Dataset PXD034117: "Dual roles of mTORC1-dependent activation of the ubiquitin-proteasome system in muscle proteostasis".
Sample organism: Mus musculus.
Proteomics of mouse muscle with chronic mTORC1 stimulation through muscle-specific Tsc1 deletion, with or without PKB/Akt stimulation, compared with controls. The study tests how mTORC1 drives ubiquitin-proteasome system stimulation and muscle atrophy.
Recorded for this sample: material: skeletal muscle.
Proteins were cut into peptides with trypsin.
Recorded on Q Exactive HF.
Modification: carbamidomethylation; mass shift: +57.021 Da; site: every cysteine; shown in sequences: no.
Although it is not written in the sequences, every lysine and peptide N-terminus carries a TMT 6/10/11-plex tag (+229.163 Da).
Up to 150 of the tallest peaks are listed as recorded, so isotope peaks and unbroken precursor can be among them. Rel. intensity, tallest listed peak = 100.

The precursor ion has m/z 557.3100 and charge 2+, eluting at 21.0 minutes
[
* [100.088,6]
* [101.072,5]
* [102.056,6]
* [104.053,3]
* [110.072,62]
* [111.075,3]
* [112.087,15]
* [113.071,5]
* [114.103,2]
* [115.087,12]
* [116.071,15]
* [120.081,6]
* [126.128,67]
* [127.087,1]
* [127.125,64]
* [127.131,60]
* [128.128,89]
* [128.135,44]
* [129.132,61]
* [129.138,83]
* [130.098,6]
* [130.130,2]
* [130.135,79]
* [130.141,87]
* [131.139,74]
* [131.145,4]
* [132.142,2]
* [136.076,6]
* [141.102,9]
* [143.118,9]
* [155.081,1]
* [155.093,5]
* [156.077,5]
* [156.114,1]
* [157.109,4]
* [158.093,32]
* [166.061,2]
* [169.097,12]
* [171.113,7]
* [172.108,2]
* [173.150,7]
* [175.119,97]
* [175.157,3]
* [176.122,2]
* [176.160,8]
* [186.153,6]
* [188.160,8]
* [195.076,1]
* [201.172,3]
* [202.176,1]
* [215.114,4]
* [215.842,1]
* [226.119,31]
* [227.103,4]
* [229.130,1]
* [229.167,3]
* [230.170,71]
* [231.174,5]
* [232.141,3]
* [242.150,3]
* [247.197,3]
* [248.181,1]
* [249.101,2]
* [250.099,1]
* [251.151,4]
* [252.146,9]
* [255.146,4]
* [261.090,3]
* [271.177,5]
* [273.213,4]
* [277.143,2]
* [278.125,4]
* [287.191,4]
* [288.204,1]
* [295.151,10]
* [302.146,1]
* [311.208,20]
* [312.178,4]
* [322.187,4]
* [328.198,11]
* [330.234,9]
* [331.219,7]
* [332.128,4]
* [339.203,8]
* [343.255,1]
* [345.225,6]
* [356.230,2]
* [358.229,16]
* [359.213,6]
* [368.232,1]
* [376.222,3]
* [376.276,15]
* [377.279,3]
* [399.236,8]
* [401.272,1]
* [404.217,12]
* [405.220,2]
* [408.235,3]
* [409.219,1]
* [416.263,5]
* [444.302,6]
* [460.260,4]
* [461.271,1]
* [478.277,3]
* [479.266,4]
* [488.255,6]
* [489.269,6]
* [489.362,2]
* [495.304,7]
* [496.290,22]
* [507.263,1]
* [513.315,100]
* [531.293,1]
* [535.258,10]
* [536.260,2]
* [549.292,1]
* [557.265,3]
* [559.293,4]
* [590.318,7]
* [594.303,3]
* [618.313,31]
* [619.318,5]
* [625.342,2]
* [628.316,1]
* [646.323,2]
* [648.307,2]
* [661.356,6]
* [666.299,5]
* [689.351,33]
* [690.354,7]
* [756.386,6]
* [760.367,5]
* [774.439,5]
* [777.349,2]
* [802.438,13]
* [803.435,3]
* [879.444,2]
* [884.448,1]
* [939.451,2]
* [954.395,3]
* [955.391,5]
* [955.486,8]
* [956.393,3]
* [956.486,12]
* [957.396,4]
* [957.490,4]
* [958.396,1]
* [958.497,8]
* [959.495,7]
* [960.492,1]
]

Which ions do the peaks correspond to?
175.119: y1 +R
312.178: y2 +H
625.342: y5 +EAL
756.386: y6 +M
358.229: b1 +Q
489.269: b2 +M
618.313: b3 +E
689.351: b4 +A
802.438: b5 +L
157.109: y1-H2O
158.093: y1-NH3
295.151: y2-NH3
408.235: y3-NH3
330.234: a1
461.271: a2
590.318: a3
661.356: a4
774.439: a5
322.187: int ALH
332.128: int MEA
101.072: immonium Q
102.056: immonium E
104.053: immonium M
110.072: immonium H
112.087: immonium R-NH3
230.170: cleaved tag
126.128: tag reporter
127.125: tag reporter
127.131: tag reporter
128.128: tag reporter
128.135: tag reporter
129.132: tag reporter
129.138: tag reporter
130.130: tag reporter
130.135: tag reporter
130.141: tag reporter
131.139: tag reporter
131.145: tag reporter
111.075: immonium H M+1
132.142: tag reporter M+1
176.122: y1 M+1
231.174: cleaved tag M+1
619.318: b3 M+1
690.354: b4 M+1
803.435: b5 M+1

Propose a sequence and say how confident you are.
QMEALHR
P(correct): 0.99

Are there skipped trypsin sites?
No site was missed.

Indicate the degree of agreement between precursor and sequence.
The expected m/z is 557.3055, making the error +8.2 ppm.

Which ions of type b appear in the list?
b1, b2, b3, b4 and b5.

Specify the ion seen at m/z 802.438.
m/z 802.438, ion b5, the first 5 residues (QMEAL), charge 1+.